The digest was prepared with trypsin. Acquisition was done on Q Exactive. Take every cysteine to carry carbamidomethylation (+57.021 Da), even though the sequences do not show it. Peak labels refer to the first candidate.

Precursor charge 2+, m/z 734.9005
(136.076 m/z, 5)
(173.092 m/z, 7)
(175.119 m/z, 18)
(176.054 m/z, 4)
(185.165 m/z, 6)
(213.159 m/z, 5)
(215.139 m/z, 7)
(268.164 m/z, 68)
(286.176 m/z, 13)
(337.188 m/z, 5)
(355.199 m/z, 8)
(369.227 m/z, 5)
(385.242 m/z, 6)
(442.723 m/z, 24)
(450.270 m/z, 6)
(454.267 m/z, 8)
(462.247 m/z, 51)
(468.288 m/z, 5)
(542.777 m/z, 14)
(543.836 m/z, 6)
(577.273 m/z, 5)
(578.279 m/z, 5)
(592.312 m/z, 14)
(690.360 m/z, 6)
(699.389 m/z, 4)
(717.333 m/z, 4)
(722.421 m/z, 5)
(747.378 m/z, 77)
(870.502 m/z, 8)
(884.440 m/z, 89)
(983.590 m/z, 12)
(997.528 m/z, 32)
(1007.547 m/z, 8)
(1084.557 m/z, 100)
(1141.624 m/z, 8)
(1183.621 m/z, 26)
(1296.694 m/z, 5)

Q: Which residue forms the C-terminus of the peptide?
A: The residue is arginine (R).

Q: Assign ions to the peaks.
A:
175.119,y1 +R
462.247,y3 +WT
577.273,y4 +D
690.360,y5 +I
747.378,y6 +G
884.440,y7 +H
442.723,y7 2+
997.528,y8 +L
1084.557,y9 +S
542.777,y9 2+
1183.621,y10 +V
592.312,y10 2+
1296.694,y11 +L
699.389,y12 2+ +T
173.092,b2 +AT
286.176,b3 +L
385.242,b4 +V
722.421,b7 +SLH
1007.547,b10 +GID
268.164,b3-H2O
454.267,b5-H2O
185.165,int(LV-CO)
213.159,int(LV)
215.139,int(TL)

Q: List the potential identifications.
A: {"ATLVSLHGIDWTR": "99%"}

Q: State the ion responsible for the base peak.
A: m/z 1084.557: y9, the last 9 residues (SLHGIDWTR), charge 1+.